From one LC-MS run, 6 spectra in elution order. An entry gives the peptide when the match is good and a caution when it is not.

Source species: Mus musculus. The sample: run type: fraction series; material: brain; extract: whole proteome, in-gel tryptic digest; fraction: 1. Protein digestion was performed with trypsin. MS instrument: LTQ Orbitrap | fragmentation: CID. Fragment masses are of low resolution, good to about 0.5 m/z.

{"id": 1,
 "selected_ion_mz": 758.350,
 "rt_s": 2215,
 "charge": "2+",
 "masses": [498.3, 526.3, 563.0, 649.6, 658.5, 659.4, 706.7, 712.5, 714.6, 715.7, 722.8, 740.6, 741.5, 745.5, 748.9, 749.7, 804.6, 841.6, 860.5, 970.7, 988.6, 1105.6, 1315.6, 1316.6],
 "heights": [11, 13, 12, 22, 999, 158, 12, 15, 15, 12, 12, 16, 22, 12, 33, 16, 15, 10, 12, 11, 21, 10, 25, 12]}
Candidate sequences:
* SIPLDEGED[Carbamidomethyl]EAQR, probability 0.25
* SIPLDEGEDE[Carbamidomethyl]AQR, probability 0.20
* SIPLDE[Carbamidomethyl]GEDEAQR, probability 0.15
* SIPLDEGE[Carbamidomethyl]DEAQR, probability 0.05
The site of the modification is ambiguous.
Fragment annotation (first sequence): y11^2+ at 658.5, y11 at 1315.6, y11-H2O^2+ at 649.6, b7 at 712.5, y11 isotope at 1316.6, b8 at 841.6

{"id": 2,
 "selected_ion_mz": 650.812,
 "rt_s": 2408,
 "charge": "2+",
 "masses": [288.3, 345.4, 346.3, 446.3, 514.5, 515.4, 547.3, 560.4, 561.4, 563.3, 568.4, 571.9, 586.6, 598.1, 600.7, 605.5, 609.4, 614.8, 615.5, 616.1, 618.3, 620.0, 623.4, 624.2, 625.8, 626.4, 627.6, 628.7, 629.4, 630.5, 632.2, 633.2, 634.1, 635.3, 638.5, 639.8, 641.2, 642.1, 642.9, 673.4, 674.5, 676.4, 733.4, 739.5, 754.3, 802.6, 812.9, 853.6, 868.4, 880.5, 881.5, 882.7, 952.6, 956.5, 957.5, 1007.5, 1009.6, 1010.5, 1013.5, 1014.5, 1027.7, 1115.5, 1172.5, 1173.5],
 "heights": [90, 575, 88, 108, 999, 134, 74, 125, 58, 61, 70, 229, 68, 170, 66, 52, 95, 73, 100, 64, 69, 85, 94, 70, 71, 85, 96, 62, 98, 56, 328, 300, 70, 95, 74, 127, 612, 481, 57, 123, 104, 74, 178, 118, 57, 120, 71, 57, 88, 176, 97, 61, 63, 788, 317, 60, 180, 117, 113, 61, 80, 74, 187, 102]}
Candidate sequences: none found

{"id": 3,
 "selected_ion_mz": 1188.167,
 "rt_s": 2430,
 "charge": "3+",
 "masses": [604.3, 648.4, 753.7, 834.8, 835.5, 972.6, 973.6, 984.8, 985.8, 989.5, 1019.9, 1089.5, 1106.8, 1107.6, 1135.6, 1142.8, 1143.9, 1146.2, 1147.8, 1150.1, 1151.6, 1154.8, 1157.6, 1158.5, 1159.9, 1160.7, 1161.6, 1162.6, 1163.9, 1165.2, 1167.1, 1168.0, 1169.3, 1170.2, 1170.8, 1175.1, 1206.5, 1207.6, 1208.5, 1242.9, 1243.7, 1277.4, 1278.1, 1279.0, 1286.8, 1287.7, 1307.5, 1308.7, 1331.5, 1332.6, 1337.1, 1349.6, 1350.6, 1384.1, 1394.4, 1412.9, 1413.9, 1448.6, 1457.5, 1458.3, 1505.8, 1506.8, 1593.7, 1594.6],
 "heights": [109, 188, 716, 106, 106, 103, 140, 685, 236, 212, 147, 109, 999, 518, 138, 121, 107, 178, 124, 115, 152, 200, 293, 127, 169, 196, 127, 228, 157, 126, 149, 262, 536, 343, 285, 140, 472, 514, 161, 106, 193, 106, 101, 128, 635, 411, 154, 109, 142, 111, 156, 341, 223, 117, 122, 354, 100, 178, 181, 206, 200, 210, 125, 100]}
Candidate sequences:
* TNDSTEQNVSDGTPM[Oxidation]PDSYPTTPSSTDAPTSESK at M+2, probability 0.50
* TN[Deamidated]DSTEQNVSDGTPM[Oxidation]PDSYPTTPSSTDAPTSESK at M+1, probability 0.15
* TNDSTEQN[Deamidated]VSDGTPM[Oxidation]PDSYPTTPSSTDAPTSESK at M+1, probability 0.15
* TNDSTEQ[Deamidated]NVSDGTPM[Oxidation]PDSYPTTPSSTDAPTSESK at M+1, probability 0.05
The extra dalton could be deamidation or an isotope peak.
From protein: E3 ubiquitin-protein ligase HUWE1 (Huwe1, Q7TMY8)
Location: 2726-2759
Fragment annotation (first sequence): y21^2+ at 1106.8, y15^2+ at 753.7, y19^2+ at 984.8, y25^2+ at 1286.8, b22-H2O^2+ at 1169.3, y12 at 1206.5, b27-H2O^2+ at 1412.9, b13 at 1349.6, b13 isotope at 1350.6, b9 at 989.5, y15 isotope at 1506.8, y15 at 1505.8, y6 at 648.4, y28^2+ or b28^2+ at 1457.5, y13 at 1307.5, b13-H2O at 1331.5, b15 at 1593.7, b13-H2O isotope at 1332.6, y13 isotope at 1308.7, y24^2+ at 1242.9, b15 isotope at 1594.6

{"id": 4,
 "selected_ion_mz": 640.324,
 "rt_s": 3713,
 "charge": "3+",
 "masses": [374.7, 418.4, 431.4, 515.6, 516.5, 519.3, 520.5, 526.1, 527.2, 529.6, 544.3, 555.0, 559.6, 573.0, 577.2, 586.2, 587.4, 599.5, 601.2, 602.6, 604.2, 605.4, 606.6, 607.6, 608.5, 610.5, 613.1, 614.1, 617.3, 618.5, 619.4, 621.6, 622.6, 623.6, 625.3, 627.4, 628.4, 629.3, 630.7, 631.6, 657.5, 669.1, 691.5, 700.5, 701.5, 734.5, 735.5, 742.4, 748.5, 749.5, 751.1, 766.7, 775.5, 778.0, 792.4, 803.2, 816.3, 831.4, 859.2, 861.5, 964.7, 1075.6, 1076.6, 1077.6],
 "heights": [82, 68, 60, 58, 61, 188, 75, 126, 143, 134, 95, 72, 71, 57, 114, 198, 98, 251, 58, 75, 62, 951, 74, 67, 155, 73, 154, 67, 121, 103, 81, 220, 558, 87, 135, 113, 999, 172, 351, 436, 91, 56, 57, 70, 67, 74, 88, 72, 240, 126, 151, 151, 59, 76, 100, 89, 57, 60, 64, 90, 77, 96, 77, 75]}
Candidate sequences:
* EKLQ[Deamidated]GLC[Carbamidomethyl]DLLTQTENR, probability 0.35
* EKLQGLC[Carbamidomethyl]DLLTQTENR at M+1, probability 0.05
The extra dalton could be deamidation or an isotope peak.
Fragment annotation (first sequence): y6 at 748.5, b10^2+ at 586.2, y4 at 519.3, y10^2+ at 625.3, y6 isotope at 749.5, y7 at 861.5, y6^2+ at 374.7, y7^2+ at 431.4, y14^2+ at 831.4

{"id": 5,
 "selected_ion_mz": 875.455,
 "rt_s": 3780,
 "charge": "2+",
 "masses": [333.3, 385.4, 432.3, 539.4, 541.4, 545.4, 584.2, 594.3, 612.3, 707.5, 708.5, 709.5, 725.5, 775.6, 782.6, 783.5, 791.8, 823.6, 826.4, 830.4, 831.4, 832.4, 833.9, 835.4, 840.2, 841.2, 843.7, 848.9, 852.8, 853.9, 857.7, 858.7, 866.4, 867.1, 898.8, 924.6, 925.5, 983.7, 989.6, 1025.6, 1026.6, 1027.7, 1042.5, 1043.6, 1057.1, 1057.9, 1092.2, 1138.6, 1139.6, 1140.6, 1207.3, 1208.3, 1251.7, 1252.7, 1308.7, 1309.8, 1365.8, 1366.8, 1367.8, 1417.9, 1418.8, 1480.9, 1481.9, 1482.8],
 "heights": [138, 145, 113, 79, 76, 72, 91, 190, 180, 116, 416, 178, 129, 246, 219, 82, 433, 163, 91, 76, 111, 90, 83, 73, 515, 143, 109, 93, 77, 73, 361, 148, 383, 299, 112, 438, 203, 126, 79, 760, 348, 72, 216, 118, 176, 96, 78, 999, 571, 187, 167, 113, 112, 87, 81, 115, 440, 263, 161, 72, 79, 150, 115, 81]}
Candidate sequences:
* APTN[Deamidated]GGILTTDYLVGTR, probability 0.95
Modified residues: deamidation on N4
Matched intensity: 67%
Bond coverage: 13 of 16
From protein: CUB and sushi domain-containing protein 3 (Csmd3, Q80T79)
Location: 2637-2653
Fragment annotation: y10 at 1138.6, y9 at 1025.6, y10 isotope at 1139.6, y16^2+ at 840.2, y13 at 1365.8, y8 at 924.6, y15^2+ at 791.8, y6 at 708.5, prec-H2O^2+ at 866.4, y9 isotope at 1026.6, y13 isotope at 1366.8, y15-H2O^2+ at 782.6, b11 at 1042.5, y8 isotope at 925.5, b7-H2O at 594.3, b7 at 612.3, y6 isotope at 709.5, y14 at 1480.9, b4 at 385.4, y3 at 333.3, b8 at 725.5, b11 isotope at 1043.6, y14 isotope at 1481.9, y4 at 432.3, y11 at 1251.7, b9 at 826.4, y11 isotope at 1252.7, y12 at 1308.7, b14 isotope at 1418.8, b14 at 1417.9, y5 at 545.4

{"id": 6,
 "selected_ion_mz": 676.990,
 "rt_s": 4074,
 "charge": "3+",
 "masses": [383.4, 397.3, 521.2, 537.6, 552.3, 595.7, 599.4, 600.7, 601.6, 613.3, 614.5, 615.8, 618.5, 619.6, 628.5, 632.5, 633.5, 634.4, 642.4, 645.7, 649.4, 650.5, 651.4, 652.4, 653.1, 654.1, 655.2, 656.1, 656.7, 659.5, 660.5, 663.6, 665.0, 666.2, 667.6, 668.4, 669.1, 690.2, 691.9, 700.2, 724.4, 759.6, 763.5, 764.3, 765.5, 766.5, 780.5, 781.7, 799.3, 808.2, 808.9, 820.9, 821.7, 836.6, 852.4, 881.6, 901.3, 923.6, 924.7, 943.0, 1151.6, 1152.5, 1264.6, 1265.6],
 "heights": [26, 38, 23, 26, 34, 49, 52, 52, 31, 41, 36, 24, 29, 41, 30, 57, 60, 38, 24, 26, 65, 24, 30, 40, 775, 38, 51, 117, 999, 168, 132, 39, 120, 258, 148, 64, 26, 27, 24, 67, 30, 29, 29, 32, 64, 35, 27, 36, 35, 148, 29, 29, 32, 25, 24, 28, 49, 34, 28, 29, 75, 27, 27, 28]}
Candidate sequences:
* EVWN[Deamidated]TYELDLVNYQNK, probability 0.90
Modified residues: deamidation on N4
Matched intensity: 14%
Bond coverage: 6 of 15
From protein: Cytoplasmic dynein 1 heavy chain 1 (Dync1h1, Q9JHU4)
Location: 1466-1481
Fragment annotation: y5 at 666.2, y13^2+ at 808.2, b9 at 1151.6, y6 at 765.5, y6 isotope at 766.5, y4 at 552.3, y10^2+ at 618.5, b10 at 1264.6, b9 isotope at 1152.5